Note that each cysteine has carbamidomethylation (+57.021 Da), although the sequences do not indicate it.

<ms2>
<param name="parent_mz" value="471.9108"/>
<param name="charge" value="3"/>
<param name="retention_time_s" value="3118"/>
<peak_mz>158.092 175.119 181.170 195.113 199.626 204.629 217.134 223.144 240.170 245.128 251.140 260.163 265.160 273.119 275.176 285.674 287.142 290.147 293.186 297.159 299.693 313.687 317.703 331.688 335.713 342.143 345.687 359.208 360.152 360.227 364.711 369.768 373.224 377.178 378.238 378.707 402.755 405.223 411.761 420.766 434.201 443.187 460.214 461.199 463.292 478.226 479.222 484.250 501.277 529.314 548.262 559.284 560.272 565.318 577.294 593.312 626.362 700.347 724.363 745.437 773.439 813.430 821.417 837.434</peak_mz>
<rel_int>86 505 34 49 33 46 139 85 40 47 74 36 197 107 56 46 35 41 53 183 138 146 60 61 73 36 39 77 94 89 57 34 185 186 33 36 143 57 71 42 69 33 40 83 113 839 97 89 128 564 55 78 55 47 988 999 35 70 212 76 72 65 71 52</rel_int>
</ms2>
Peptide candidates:
1. (+28.03)-M(+15.99)K(+28.03)FNPFVTSDR (prob. 90%)
Mods: dimethylation on the N-terminus, oxidation on M1 and dimethylation on K2
Elemental formula: C64H100N16O18S
Explained intensity: 66%
Bonds covered: 7 of 10
Measured neutral mass: 1412.711 Da
Stretches of unproven order: M1-N4
Peak labels: 175.119 = y1, 290.147 = y2, 377.178 = y3, 478.226 = y4, 577.294 = y5, 724.363 = y6, 821.417 = y7, 593.312 = b4, 297.159 = b4++, 345.687 = b5++, 837.434 = b6, 158.092 = y1-NH3, 273.119 = y2-NH3, 360.152 = y3-NH3, 460.214 = y4-H2O, 461.199 = y4-NH3, 559.284 = y5-H2O, 560.272 = y5-NH3, 529.314 = b4-CH4SO, 626.362 = b5-CH4SO, 773.439 = b6-CH4SO, 565.318 = a4, 217.134 = internal PF-CO, 245.128 = internal PF

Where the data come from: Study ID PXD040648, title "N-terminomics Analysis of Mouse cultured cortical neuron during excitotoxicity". Sample: Mus musculus. Protein cleavage by trypsin. Mass spectrometer: LTQ Orbitrap. Fragmentation method: HCD.